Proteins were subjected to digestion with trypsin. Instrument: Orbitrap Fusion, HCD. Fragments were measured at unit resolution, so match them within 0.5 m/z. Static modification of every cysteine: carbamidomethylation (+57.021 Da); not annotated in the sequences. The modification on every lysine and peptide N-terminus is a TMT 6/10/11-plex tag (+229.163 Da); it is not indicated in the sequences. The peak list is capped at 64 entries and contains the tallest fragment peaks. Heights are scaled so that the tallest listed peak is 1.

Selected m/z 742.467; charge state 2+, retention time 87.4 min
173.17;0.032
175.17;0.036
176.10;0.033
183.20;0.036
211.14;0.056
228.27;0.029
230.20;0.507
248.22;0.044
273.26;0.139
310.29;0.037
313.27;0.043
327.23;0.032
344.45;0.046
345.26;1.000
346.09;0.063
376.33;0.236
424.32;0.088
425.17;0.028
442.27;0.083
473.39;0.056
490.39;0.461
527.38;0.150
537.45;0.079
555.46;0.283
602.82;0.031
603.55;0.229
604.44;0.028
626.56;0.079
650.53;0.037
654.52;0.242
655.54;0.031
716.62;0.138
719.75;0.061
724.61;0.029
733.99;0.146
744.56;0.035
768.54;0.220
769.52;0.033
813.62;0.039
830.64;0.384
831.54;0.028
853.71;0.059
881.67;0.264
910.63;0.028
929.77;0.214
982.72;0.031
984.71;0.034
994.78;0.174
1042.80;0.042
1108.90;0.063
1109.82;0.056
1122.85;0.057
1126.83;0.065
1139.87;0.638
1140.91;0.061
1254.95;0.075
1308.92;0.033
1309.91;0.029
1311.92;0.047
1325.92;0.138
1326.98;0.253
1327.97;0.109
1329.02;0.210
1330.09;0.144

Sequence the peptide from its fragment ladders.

At charge 2+, a precursor m/z of 742.467 gives a neutral mass of 1482.919 Da.

y series | from C-terminus | start H2O + H+ (19.018):
y1 376.33: +357.31 = K(+229.16)
y2 490.39: +114.06 = N
y3 603.55: +113.16 = L/I
y4 716.62: +113.07 = L/I
y5 830.64: +114.02 = N
y6 929.77: +99.13 = V
y7 1042.80: +113.03 = L/I
y8 1139.87: +97.07 = P
Whole peptide (MH+) minus the last y ion: 344.06 = D with the terminal +229.16

b series (read from the N-terminus; start 1.007, a proton):
b1 345.26: +344.25 = D with the terminal +229.16
b2 442.27: +97.01 = P
b3 555.46: +113.19 = L/I
b4 654.52: +99.06 = V
b5 768.54: +114.02 = N
b6 881.67: +113.13 = L/I
b7 994.78: +113.11 = L/I
b8 1108.90: +114.12 = N
Gap from the last b ion to MH+ - H2O: 357.02 = K(+229.16)

It matches DPLVNLINK, which is 1482.918 Da by calculation. These steps cannot tell L from I.

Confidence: 0.99
Annotated peaks: b1 345.26, y1 376.33, b2-H2O 424.32, b2-H2O isotope 425.17, b2 442.27, y2-NH3 473.39, y2 490.39, a3 527.38, b3-H2O 537.45, b3 555.46, y3 603.55, y3 isotope 604.44, a4 626.56, b4 654.52, b4 isotope 655.54, y4 716.62, b5 768.54, b5 isotope 769.52, y5-NH3 813.62, y5 830.64, y5 isotope 831.54, a6 853.71, b6 881.67, y6 929.77, b7 994.78, y7 1042.80, b8 1108.90, y8-NH3 1122.85, y8 1139.87, y8 isotope 1140.91